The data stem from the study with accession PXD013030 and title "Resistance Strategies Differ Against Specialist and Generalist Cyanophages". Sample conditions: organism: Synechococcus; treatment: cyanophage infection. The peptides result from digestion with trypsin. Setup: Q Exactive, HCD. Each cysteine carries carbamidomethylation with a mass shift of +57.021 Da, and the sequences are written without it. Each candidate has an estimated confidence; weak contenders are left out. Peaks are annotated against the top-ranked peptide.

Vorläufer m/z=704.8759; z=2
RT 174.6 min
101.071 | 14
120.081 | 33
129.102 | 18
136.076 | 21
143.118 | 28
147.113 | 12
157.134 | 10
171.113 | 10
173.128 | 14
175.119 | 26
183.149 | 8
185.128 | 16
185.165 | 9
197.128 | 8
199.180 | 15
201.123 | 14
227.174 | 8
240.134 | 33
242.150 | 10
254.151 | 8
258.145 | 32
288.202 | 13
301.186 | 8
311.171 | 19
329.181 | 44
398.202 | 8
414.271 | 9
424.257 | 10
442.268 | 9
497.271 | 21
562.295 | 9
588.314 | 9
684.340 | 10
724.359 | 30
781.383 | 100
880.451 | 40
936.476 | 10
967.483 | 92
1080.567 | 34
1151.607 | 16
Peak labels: 175.119 = y1 | 288.202 = y2 | 724.359 = y6 | 781.383 = y7 | 880.451 = y8 | 967.483 = y9 | 1080.567 = y10 | 1151.607 = y11 | 258.145 = b3 | 329.181 = b4 | 442.268 = b5 | 562.295 = y4-H2O | 240.134 = b3-H2O | 311.171 = b4-H2O | 424.257 = b5-H2O | 301.186 = a4 | 414.271 = a5 | 157.134 = internal-IA-CO | 173.128 = internal-SI-CO | 185.128 = internal-IA | 201.123 = internal-SI | 136.076 = Y immonium
Top hit: GSIALSVGGSYELR (prob. 99%)
PTMs: none
Theoretical neutral mass: 1407.7358 Da
Mass error: +1.0 ppm
Matched intensity: 71%
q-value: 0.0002
Measured neutral mass: 1407.737 Da
Order not shown by the fragments: G1-I3, G9-E12